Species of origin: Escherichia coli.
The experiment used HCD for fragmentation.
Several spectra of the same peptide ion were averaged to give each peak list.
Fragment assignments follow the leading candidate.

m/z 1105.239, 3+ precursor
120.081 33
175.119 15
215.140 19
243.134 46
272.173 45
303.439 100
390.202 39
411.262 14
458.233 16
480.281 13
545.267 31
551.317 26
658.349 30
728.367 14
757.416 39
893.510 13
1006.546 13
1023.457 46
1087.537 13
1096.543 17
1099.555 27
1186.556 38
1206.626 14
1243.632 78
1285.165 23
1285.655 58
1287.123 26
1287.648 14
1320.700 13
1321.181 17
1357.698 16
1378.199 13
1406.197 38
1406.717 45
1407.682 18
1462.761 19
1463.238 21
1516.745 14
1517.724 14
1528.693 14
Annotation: 175.119 y1+ +R | 272.173 y2+ +P | 458.233 y4+ +GE | 545.267 y5+ +S | 658.349 y6+ +L | 757.416 y7+ +V | 1099.555 y10+ +NDI | 1243.632 y12+ +GS | 1516.745 y14+ +C[Carbamidomethyl]L | 1285.165 y25++ | 1320.700 y26++ +A | 1406.197 y28++ +GN | 1462.761 y29++ +L | 243.134 b2+ +EL | 390.202 b3+ +F | 728.367 b7-NH3+ | 1087.537 b11-H2O+ | 215.140 a2+ | 120.081 imm. F | 1285.655 y25++ isotope | 1321.181 y26++ isotope | 1406.717 y28++ isotope | 1517.724 y14+ isotope
Match: ELFLGNAGTAMRPLAAALC[Carbamidomethyl]LGSNDIVLSGEPR
Assignment confidence: 90%
Other possibilities: -
Mods: carbamidomethylation on C19; Theoretical neutral mass: 3312.6959 Da; Intensity explained: 62%; Bond coverage: 14 of 31; Order not shown by the fragments: E1-L2, G5-N6, G8-L18, C19-L20, G21-S22, N23-I25, G29-E30